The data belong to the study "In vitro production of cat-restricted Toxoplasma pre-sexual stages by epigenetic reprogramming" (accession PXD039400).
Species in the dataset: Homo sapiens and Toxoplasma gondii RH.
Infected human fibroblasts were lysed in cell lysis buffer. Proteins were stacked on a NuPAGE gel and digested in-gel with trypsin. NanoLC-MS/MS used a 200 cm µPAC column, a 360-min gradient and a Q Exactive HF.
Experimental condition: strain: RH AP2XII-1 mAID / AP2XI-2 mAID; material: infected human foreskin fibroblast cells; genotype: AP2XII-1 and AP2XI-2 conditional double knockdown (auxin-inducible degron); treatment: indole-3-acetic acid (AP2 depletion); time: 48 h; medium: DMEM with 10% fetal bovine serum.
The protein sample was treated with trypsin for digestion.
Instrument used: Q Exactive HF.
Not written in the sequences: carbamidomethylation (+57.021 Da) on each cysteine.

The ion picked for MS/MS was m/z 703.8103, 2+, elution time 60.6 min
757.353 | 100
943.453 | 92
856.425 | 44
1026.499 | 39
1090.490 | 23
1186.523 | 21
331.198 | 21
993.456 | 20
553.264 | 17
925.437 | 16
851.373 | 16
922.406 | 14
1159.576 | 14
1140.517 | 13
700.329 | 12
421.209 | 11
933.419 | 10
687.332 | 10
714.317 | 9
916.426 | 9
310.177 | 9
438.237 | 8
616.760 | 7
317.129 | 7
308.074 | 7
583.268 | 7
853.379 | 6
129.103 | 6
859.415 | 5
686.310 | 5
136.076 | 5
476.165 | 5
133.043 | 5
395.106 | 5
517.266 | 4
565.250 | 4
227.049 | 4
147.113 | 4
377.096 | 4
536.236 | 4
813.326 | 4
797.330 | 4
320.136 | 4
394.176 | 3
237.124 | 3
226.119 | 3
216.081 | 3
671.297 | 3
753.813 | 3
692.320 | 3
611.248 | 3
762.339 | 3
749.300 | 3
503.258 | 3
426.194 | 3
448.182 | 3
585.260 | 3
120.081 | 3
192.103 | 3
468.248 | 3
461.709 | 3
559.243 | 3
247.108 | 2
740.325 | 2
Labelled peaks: 147.113: y1 | 310.177: y2 | 438.237: y3 | 553.264: y4 | 700.329: y5 | 757.353: y6 | 856.425: y7 | 943.453: y8 | 1090.490: y9 | 317.129: b3 | 421.209: y3-NH3 | 536.236: y4-NH3 | 740.325: y6-NH3 | 925.437: y8-H2O | 1026.499: y9-CH4SO | 1186.523: y10-CH4SO | 616.760: y10-H2O^2 | 129.103: a2 | 308.074: internal CM(ox) | 377.096: internal CM(ox)S-H2O | 395.106: internal CM(ox)S | 448.182: internal GFDQ | 120.081: Imm-F | 133.043: Imm-C(cam) | 136.076: Imm-Y
Putative peptide: GVCM(ox)SVGFDQYK (confidence 99%)
Calculated mass: 1405.6006 Da
Error: +3.9 ppm
Explained intensity: 65%
Order not shown by the fragments: G1-C3